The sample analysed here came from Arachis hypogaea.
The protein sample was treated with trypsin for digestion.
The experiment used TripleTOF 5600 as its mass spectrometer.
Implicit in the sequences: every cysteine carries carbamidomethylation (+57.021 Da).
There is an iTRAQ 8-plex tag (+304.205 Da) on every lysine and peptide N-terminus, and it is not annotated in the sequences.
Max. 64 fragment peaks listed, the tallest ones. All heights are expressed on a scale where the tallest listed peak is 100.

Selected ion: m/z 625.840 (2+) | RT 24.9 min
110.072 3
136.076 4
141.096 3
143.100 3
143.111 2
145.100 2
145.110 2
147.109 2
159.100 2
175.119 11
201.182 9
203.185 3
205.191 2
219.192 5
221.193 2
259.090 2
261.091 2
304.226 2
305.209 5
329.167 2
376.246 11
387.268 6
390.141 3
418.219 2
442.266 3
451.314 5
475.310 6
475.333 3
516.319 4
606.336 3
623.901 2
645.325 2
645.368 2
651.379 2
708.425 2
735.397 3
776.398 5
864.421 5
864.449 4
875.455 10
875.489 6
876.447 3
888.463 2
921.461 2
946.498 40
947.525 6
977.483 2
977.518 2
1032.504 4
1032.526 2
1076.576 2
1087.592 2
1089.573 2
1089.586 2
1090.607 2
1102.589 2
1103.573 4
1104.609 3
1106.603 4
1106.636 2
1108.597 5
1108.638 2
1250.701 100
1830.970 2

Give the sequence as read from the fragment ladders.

Since the precursor at m/z 625.840 has charge 2+, its neutral mass is 1249.665 Da.

y series, read from the C-terminus, starting from water plus a proton (19.018):
y1 175.119: +156.101 = R
y3 387.268: +212.149 = a gap that fits L/I + V (order open)
y4 516.319: +129.051 = E
y5 645.368: +129.049 = E
y6 776.398: +131.030 = M
y7 875.455: +99.057 = V
Whole peptide (MH+) minus the last y ion: 375.22 = A with the terminal +304.21

From a start of one proton (1.007), the b ions read from the N-terminal end:
b1 376.246: +375.239 = A with the terminal +304.21
b2 475.310: +99.064 = V
b3 606.336: +131.026 = M
b4 735.397: +129.061 = E
b5 864.449: +129.052 = E
b6 977.518: +113.069 = L/I
b7 1076.576: +99.058 = V
How far from the last b ion to MH+ minus water? 156.09 = R

Peptide: AVMEELVR | calculated mass: 1249.701 Da. Telling L from I takes more than these masses.

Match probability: 99%
Peak identities:
ion	m/z
y1	175.12
whole tag	305.21
b1	376.25
y3	387.27
b2	475.31
y4	516.32
b3	606.34
y5	645.37
b4	735.40
y6	776.40
b5	864.45
y7	875.46
y7 13C	876.45
b6	977.52
b7	1076.58
parent	1250.70